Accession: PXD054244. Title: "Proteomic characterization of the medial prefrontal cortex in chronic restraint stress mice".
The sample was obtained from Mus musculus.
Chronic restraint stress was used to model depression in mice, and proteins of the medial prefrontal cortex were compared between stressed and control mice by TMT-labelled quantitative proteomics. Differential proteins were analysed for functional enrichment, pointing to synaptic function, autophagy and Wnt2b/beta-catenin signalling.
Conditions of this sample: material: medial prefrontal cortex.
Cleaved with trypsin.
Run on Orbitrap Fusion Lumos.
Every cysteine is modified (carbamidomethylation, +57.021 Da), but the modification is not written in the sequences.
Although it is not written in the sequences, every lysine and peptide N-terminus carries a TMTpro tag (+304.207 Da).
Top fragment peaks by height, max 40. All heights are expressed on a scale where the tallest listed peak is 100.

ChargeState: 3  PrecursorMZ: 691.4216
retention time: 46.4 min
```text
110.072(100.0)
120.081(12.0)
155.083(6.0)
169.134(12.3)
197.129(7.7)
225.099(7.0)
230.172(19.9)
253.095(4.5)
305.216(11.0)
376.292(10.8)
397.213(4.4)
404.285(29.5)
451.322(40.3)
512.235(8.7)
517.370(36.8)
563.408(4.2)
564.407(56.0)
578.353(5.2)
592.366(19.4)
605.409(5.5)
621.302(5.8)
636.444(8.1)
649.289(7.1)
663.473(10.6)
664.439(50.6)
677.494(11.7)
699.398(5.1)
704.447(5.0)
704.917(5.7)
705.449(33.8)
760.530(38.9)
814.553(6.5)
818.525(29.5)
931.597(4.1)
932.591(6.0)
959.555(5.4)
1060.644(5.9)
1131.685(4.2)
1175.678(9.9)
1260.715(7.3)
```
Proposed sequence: VLFPGIEDHPVLK, 0.99
Modified residues: only the fixed ones
Intensity explained: 73%
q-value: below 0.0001
Protein: Plexin-A1 (Plxna1, P70206)
Position in protein: 1329-1341
Organism: Mus musculus
Measured neutral mass: 2071.243 Da
Peaks accounted for:
immonium H	110.072
y2	564.407
b3	664.439
y1	451.322
y4	760.530
b2	517.370
b1	404.285
int. PV-CO	169.134
immonium F	120.081
intact tag	305.216
a1	376.292
y3	663.473
b8	1175.678
int. PGIED	512.235
a3	636.444
int. PV	197.129
int. DH-CO	225.099
int. PG	155.083
b7	1060.644
y10²⁺	704.917
int. DH	253.095
int. PGIE	397.213
b6	931.597